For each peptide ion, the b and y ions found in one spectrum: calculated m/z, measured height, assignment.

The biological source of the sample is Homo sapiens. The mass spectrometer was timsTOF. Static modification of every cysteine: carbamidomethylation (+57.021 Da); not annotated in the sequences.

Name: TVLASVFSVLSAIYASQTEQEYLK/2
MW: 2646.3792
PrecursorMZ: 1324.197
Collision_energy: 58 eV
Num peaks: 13
423.260 55 y3
571.345 72 b6
718.413 30 b7
805.445 64 b8
809.404 30 y6
904.514 48 b9
1017.598 68 b10
1104.630 100 b11
1125.542 37 y9
1196.579 41 y10
1359.643 85 y11
1472.727 37 y12
1630.796 24 y14

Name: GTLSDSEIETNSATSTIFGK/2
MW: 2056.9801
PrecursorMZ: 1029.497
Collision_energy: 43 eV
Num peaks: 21
351.203 70 y3
359.193 100 b4
464.287 72 y4
474.219 66 b5
561.251 65 b6
565.334 40 y5
690.294 54 b7
753.414 43 y7
803.378 50 b8
911.483 42 y9
932.421 20 b9
1025.526 45 y10
1033.468 22 b10
1126.574 29 y11
1147.511 29 b11
1255.616 33 y12
1305.580 25 b13
1368.701 34 y13
1406.628 57 b14
1493.660 32 b15
1699.802 29 y16

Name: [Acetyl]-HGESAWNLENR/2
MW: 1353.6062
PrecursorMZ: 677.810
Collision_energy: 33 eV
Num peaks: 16
289.162 64 y2
366.141 27 b3
418.204 30 y3
524.210 39 b5
531.289 56 y4
645.331 48 y5
710.289 46 b6
824.332 43 b7
831.411 29 y6
902.448 24 y7
937.416 22 b8
989.480 21 y8
1066.459 46 b9
1118.522 27 y9
1175.544 100 y10
1180.502 50 b10

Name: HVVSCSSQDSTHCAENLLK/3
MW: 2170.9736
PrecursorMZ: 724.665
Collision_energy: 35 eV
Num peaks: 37
237.135 100 b2
260.197 35 y2
336.203 35 b3
373.281 55 y3
423.235 36 b4
443.198 26 b8++
487.324 30 y4
492.750 80 y8++
500.711 69 b9++
543.274 42 y9++
544.227 57 b10++
583.266 23 b5
616.366 31 y5
663.281 48 b12++
670.298 50 b6
687.404 50 y6
708.333 71 y12++
743.296 22 b13++
751.849 39 y13++
757.330 46 b7
795.365 53 y14++
843.336 46 b15++
847.434 68 y7
875.380 41 y15++
885.388 22 b8
900.357 69 b16++
918.896 50 y16++
956.899 43 b17++
968.430 47 y17++
984.493 43 y8
1000.415 81 b9
1013.441 29 b18++
1017.965 65 y18++
1085.541 32 y9
1087.447 23 b10
1172.573 16 y10
1188.495 25 b11

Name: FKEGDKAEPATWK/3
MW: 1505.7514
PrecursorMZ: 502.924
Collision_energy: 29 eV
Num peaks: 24
276.171 54 b2
301.668 59 y5++
333.192 38 y2
405.213 19 b3
434.240 32 y3
453.222 59 b8++
465.756 46 y8++
505.277 48 y4
523.269 62 y9++
537.267 33 b10++
551.780 63 y10++
577.262 46 b5
587.791 66 b11++
602.330 64 y5
616.301 100 y11++
680.349 54 y12++
680.830 61 b12++
705.357 46 b6
731.372 49 y6
776.394 27 b7
802.409 44 y7
905.436 22 b8
1045.531 18 y9
1073.526 13 b10

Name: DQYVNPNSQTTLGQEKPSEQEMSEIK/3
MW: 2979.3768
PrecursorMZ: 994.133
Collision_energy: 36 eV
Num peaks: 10
407.156 91 b3
506.225 71 b4
620.267 45 b5
866.925 51 y15++
994.471 100 b18++
1080.488 68 y9
1132.539 55 y20++
1181.066 57 y21++
1238.087 39 y22++
1287.621 48 y23++

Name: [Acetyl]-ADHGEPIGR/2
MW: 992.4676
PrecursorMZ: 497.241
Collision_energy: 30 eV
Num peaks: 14
229.082 8 b2
232.140 4 y2
345.224 9 y3
366.141 15 b3
423.162 14 b4
442.277 94 y4
552.205 30 b5
571.320 15 y5
628.341 100 y6
649.258 8 b6
762.342 6 b7
765.400 43 y7
819.363 5 b8
880.427 5 y8